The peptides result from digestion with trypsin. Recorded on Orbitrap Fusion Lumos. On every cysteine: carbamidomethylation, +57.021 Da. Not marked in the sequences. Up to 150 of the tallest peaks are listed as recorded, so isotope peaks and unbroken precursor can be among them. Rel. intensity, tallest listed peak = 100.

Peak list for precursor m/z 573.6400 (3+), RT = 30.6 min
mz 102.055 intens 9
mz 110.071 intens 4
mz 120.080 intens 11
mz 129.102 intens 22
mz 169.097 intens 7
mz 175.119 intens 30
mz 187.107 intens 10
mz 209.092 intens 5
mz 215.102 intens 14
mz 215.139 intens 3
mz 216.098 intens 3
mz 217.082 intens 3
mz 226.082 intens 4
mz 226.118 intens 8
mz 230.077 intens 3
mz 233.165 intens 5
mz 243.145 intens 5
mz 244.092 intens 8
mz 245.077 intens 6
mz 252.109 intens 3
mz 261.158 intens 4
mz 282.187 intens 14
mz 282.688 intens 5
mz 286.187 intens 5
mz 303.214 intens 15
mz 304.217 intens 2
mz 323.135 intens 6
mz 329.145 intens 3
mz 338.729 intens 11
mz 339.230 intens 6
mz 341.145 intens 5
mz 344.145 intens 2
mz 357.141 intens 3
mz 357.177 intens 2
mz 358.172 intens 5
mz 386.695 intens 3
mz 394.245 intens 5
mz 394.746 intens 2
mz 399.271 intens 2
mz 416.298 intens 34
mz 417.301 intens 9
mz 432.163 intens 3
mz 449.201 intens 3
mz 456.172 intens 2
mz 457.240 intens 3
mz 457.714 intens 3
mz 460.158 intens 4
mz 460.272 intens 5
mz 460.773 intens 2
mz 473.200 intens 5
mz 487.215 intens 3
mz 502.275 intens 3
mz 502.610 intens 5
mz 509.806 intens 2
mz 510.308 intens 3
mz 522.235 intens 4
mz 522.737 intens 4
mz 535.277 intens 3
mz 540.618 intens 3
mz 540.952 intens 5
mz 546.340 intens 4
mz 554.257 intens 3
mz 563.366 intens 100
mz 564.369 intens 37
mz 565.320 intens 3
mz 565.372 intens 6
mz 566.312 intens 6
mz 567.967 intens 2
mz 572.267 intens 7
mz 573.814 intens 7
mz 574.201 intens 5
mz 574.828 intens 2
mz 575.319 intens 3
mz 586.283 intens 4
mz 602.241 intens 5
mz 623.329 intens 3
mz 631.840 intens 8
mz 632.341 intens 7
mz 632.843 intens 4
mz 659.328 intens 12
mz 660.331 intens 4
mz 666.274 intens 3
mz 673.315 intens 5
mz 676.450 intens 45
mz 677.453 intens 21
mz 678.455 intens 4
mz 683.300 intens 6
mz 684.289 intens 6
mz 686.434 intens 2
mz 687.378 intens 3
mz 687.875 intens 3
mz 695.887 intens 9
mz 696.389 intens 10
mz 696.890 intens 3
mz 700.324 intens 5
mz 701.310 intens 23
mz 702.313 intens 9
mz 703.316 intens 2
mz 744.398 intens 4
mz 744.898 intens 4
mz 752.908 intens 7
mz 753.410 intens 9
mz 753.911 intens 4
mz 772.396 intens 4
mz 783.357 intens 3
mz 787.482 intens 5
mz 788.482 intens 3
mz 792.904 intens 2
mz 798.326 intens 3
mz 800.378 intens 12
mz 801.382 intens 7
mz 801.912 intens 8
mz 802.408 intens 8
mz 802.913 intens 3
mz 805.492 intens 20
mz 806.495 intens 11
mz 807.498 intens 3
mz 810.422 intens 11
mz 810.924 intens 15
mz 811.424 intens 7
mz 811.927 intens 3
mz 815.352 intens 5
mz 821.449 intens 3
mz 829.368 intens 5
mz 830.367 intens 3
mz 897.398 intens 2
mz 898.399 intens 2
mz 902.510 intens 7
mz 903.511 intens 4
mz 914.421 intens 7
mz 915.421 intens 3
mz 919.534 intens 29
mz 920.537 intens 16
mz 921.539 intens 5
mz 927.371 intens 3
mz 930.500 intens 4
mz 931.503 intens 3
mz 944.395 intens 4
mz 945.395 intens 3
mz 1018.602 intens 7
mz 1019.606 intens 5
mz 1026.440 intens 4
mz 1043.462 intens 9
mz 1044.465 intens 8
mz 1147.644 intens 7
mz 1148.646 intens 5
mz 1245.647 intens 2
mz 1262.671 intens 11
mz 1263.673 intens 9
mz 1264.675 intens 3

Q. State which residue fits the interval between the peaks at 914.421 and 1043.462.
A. Peak-to-peak difference 129.041; matches glutamate (E), residue mass 129.043.

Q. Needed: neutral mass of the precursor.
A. Subtract 1.00728 from the m/z and multiply the result by 3: 1717.898 Da.

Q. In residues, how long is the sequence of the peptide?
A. Residues: 14.

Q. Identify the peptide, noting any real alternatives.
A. VDNKDEVNELFIKR
Match confidence: 0.99

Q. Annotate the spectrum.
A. 102.055 -> immonium E; 120.080 -> immonium F; 175.119 -> y1+; 187.107 -> a2+; 215.102 -> b2+; 216.098 -> internal NE-CO; 217.082 -> internal DE-CO; 226.082 -> internal NE-H2O; 230.077 -> internal DN; 233.165 -> internal LF-CO; 243.145 -> internal NK; 244.092 -> internal NE; 245.077 -> internal DE; 261.158 -> internal LF; 282.187 -> y4++; 282.688 -> y4++ isotope; 286.187 -> y2-NH3+; 303.214 -> y2+; 304.217 -> y2+ isotope; 329.145 -> b3+; 338.729 -> y5++; 339.230 -> y5++ isotope; 344.145 -> internal DEV; 357.177 -> internal NEL; 358.172 -> internal DNK; 394.245 -> y6-H2O++; 394.746 -> y6-H2O++ isotope; 399.271 -> y3-NH3+; 416.298 -> y3+; 417.301 -> y3+ isotope; 449.201 -> b8-NH3++; 457.240 -> b4+; 457.714 -> b8++; 460.272 -> y7++; 460.773 -> y7++ isotope; 473.200 -> internal DNKD; 487.215 -> internal NKDE; 502.275 -> y12+++; 502.610 -> y12+++ isotope; 509.806 -> y8++; 510.308 -> y8++ isotope; 522.235 -> b9++; 522.737 -> b9++ isotope; 540.618 -> y13+++; 540.952 -> y13+++ isotope; 546.340 -> y4-NH3+; 554.257 -> b5-H2O+; 563.366 -> y4+; 564.369 -> y4+ isotope; 565.320 -> y9-H2O++; 565.372 -> y4+ 2nd isotope; 567.967 -> precursor-NH3+++; 623.329 -> y10-NH3++; 631.840 -> y10++; 632.341 -> y10++ isotope; 632.843 -> y10++ 2nd isotope; 673.315 -> a6+; 676.450 -> y5+; 677.453 -> y5+ isotope; 678.455 -> y5+ 2nd isotope; 683.300 -> b6-H2O+; 684.289 -> b6-NH3+; 687.378 -> y11-NH3++; 687.875 -> y11-NH3++ isotope; 695.887 -> y11++; 696.389 -> y11++ isotope; 696.890 -> y11++ 2nd isotope; 701.310 -> b6+; 702.313 -> b6+ isotope; 703.316 -> b6+ 2nd isotope; 744.398 -> y12-NH3++; 744.898 -> y12-NH3++ isotope; 752.908 -> y12++; 753.410 -> y12++ isotope; 753.911 -> y12++ 2nd isotope; 783.357 -> b7-NH3+; 787.482 -> y6-H2O+; 788.482 -> y6-H2O+ isotope; 800.378 -> b7+; 801.382 -> b7+ isotope; 801.912 -> y13-NH3++; 802.408 -> y13-NH3++ isotope; 802.913 -> y13-NH3++ 2nd isotope; 805.492 -> y6+; 806.495 -> y6+ isotope; 807.498 -> y6+ 2nd isotope; 810.422 -> y13++; 810.924 -> y13++ isotope; 811.424 -> y13++ 2nd isotope; 811.927 -> y13++ 3rd isotope; 897.398 -> b8-NH3+; 898.399 -> b8-NH3+ isotope; 902.510 -> y7-NH3+; 903.511 -> y7-NH3+ isotope; 914.421 -> b8+; 915.421 -> b8+ isotope; 919.534 -> y7+; 920.537 -> y7+ isotope; 921.539 -> y7+ 2nd isotope; 1018.602 -> y8+; 1019.606 -> y8+ isotope; 1026.440 -> b9-NH3+; 1043.462 -> b9+; 1044.465 -> b9+ isotope; 1147.644 -> y9+; 1148.646 -> y9+ isotope; 1245.647 -> y10-NH3+; 1262.671 -> y10+; 1263.673 -> y10+ isotope; 1264.675 -> y10+ 2nd isotope